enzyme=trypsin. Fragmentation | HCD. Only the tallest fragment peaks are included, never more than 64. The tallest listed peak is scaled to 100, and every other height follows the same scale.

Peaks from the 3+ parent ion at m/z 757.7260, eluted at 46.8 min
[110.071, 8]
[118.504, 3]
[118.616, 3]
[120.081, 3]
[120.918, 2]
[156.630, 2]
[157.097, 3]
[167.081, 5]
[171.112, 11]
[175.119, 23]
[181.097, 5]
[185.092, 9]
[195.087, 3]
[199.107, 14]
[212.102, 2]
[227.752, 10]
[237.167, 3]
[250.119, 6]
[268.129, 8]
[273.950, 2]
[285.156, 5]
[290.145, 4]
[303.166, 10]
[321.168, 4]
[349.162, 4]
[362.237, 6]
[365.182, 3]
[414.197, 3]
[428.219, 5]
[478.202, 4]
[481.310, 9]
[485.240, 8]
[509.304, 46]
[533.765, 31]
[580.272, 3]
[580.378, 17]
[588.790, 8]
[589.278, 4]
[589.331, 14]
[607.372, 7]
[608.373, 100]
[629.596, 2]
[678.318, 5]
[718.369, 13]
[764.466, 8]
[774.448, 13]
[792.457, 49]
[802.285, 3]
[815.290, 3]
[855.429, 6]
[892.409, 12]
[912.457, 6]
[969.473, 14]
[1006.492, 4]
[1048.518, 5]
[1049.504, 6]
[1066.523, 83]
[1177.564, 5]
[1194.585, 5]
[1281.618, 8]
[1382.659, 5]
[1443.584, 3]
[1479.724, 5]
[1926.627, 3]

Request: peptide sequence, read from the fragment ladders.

The neutral mass is 2270.156 Da for the 3+ precursor at m/z 757.7260.

y ions read from the C-terminal end; the starting point is water plus a proton (19.018):
y1 175.119: +156.101 = R
y2 290.145: +115.026 = D
y? 589.331: +299.186 = an unresolved gap
y? 718.369: +129.038 = E
y? 855.429: +137.060 = H
y? 912.457: +57.028 = G
y? 969.473: +57.016 = G
y? 1066.523: +97.050 = P
y? 1194.585: +128.062 = Q
y? 1281.618: +87.033 = S
y? 1382.659: +101.041 = T
y? 1479.724: +97.065 = P
From: last y ion; to: whole peptide (MH+); difference: 791.44 = an unresolved gap

The b ions, taken from the N-terminus, build up from a proton (1.007):
b1 362.237: +361.230 = G with the terminal +304.21
b2 509.304: +147.067 = F
b3 608.373: +99.069 = V
b5 792.457: +184.084 = a gap, perhaps P + S

That gives [TMTpro]-GFV<184.084>PTSQPGGHE<299.186>DR; these steps do not settle the rest.

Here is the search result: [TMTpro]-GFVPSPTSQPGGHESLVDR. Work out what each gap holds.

The gap of 184.084 is PS, calculated 184.085.
The gap of 299.186 is SLV, calculated 299.185.
Its calculated mass is 2270.162 Da, and the precursor gives 2270.156.

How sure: very strong
Fragment annotation: 175.12 y1; 290.15 y2; 589.33 y5; 718.37 y6; 855.43 y7; 428.22 y7++; 912.46 y8; 969.47 y9; 485.24 y9++; 1066.52 y10; 533.77 y10++; 1194.59 y11; 1281.62 y12; 1382.66 y13; 1479.72 y14; 362.24 b1; 509.30 b2; 608.37 b3; 792.46 b5; 1048.52 y10-H2O; 1049.50 y10-NH3; 1177.56 y11-NH3; 588.79 y11-H2O++; 589.28 y11-NH3++; 774.45 b5-H2O; 481.31 a2; 580.38 a3; 764.47 a5; 157.10 int(PS-CO); 167.08 int(PS-H2O); 171.11 int(PT-CO); 181.10 int(PT-H2O); 185.09 int(PS); 195.09 int(GH); 199.11 int(PT); 212.10 int(PGG); 349.16 int(PGGH); 414.20 int(PTSQ); 478.20 int(PGGHE); 110.07 immonium H; 120.08 immonium F